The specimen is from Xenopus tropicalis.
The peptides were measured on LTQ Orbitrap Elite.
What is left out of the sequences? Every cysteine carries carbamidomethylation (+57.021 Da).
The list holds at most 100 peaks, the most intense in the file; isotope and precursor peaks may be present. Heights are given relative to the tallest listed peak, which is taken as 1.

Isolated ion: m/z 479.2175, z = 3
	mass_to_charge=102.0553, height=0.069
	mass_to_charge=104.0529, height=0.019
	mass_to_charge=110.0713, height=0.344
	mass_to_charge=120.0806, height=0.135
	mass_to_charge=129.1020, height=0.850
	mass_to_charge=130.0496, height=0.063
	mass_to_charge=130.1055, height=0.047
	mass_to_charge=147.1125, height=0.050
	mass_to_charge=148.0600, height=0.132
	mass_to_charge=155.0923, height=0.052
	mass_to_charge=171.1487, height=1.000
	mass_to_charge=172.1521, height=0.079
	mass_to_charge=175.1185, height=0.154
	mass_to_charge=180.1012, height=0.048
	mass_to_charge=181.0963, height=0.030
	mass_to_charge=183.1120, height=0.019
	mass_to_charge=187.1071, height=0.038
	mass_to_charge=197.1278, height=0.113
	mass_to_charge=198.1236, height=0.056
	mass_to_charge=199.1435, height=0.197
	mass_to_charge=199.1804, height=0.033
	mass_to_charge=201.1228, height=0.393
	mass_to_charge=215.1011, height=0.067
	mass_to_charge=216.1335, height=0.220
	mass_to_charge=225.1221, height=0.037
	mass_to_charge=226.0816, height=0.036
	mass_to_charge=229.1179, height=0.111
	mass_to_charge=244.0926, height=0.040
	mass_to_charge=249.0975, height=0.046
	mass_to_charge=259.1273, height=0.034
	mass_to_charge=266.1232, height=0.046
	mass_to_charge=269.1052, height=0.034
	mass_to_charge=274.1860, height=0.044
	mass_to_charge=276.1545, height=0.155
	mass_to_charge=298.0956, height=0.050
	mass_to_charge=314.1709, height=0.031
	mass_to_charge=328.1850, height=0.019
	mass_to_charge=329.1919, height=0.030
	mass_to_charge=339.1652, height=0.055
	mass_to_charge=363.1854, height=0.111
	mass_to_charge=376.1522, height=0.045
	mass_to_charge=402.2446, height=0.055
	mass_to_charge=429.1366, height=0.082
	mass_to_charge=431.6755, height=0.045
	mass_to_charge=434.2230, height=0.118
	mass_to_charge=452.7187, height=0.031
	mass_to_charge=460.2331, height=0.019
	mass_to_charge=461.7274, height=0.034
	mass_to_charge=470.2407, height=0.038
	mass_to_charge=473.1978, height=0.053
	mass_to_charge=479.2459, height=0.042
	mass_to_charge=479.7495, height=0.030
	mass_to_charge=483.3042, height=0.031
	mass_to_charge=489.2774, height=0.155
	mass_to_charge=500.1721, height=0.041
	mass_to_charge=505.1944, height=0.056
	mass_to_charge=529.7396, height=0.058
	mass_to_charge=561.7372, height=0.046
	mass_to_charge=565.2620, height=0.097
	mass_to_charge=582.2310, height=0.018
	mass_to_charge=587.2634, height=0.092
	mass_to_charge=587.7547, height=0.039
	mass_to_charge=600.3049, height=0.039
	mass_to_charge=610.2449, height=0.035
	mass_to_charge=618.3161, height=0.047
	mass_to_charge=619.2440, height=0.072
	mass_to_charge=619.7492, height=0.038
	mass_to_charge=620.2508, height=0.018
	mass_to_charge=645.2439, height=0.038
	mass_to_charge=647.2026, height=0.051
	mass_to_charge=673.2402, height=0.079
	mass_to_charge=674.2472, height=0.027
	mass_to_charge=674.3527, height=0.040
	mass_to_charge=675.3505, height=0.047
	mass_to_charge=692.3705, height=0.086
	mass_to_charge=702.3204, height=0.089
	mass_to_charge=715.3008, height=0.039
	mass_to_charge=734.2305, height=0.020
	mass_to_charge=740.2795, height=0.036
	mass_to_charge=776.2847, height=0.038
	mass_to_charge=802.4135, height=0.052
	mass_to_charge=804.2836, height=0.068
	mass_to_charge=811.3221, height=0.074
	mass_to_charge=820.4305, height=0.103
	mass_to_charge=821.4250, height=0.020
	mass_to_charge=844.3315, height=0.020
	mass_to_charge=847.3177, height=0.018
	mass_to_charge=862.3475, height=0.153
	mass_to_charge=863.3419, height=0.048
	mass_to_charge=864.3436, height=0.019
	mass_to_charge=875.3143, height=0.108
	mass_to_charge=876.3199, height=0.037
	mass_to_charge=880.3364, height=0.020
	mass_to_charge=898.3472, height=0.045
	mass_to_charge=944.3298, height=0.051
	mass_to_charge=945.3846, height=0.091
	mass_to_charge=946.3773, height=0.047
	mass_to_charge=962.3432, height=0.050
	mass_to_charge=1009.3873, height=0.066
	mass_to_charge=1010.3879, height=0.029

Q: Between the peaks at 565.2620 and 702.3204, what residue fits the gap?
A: Spacing 137.0584 -> histidine (H), residue mass 137.0589.

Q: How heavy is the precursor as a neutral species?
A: 1434.631 Da = 3 × (m/z − 1.00728).

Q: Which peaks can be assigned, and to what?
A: 102.0553 is imm. E, 104.0529 is imm. M, 110.0713 is imm. H, 130.0496 is y1-H2O, 148.0600 is y1, 171.1487 is a2, 172.1521 is a2 13C, 199.1435 is b2, 259.1273 is y2-NH3, 276.1545 is y2, 314.1709 is b3, 328.1850 is internal VDL, 363.1854 is y3, 376.1522 is internal DLM(ox), 429.1366 is internal CHM, 431.6755 is y7 2+, 434.2230 is y4, 473.1978 is y8-CH4SO 2+, 500.1721 is internal CHMA, 505.1944 is y8 2+, 529.7396 is y9-CH4SO 2+, 561.7372 is y9 2+, 565.2620 is y5, 610.2449 is y10-H2O 2+, 619.2440 is y10 2+, 619.7492 is y10 2+ 13C, 620.2508 is y10 2+ 13C2, 702.3204 is y6, 844.3315 is y7-H2O, 862.3475 is y7, 863.3419 is y7 13C, 864.3436 is y7 13C2, 945.3846 is y8-CH4SO, 946.3773 is y8-CH4SO 13C, 1009.3873 is y8, 1010.3879 is y8 13C

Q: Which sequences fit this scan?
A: VVDLM(ox)CHMASKE (99%)

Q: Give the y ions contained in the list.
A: y1, y2, y3, y4, y5, y6, y7, y8, y9 and y10.